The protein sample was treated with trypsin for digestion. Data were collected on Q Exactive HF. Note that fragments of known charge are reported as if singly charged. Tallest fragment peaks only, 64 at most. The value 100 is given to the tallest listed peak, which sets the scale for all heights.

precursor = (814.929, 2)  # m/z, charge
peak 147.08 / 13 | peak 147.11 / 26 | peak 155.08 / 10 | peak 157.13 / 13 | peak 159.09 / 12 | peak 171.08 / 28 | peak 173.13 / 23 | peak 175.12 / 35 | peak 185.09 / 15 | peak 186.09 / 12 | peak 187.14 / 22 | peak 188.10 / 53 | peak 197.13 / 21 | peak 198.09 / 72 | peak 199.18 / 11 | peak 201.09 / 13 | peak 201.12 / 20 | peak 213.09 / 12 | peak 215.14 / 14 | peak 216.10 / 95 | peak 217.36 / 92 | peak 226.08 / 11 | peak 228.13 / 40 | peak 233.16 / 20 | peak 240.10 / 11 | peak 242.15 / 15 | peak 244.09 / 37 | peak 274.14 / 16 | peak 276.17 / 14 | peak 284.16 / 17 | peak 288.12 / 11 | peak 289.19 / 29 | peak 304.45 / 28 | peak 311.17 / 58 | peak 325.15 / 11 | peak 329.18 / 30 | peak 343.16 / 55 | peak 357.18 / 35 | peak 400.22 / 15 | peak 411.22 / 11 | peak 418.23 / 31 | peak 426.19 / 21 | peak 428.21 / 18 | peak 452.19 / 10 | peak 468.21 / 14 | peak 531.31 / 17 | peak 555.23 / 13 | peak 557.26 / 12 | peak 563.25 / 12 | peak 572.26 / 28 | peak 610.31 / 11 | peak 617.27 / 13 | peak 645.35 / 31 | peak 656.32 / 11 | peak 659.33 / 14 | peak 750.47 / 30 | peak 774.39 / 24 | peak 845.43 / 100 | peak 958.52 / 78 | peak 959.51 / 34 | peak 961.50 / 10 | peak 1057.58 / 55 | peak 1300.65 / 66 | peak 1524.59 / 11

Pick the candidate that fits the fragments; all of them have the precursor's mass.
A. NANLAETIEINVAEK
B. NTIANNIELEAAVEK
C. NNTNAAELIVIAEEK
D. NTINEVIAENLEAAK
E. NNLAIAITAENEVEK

Answer D: NTINEVIAENLEAAK. Matches (b and y ions) = 2 for A, 5 for B, 1 for C, 13 for D and 1 for E.

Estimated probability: 99%
Assignments:
- y(1)+ +K, 147.11
- y(3)+ +AA, 289.19
- y(4)+ +E, 418.23
- y(5)+ +L, 531.31
- y(6)+ +N, 645.35
- y(7)+ +E, 774.39
- y(8)+ +A, 845.43
- y(9)+ +I, 958.52
- y(10)+ +V, 1057.58
- y(12)+ +NE, 1300.65
- b(2)+ +NT, 216.10
- b(3)+ +I, 329.18
- b(5)+ +NE, 572.26
- y(2)-NH3+, 201.12
- y(4)-H2O+, 400.22
- b(2)-H2O+, 198.09
- b(3)-H2O+, 311.17
- b(4)-NH3+, 426.19
- b(5)-NH3+, 555.23
- a(2)+, 188.10
- internal-TI-CO, 187.14
- internal-TI-H2O, 197.13
- internal-AE, 201.09
- internal-TI, 215.14
- internal-NE-H2O, 226.08
- internal-IN, 228.13
- internal-NE, 244.09
- internal-NEV-H2O, 325.15
- internal-NEV, 343.16
- internal-INE, 357.18
- internal-IAEN, 428.21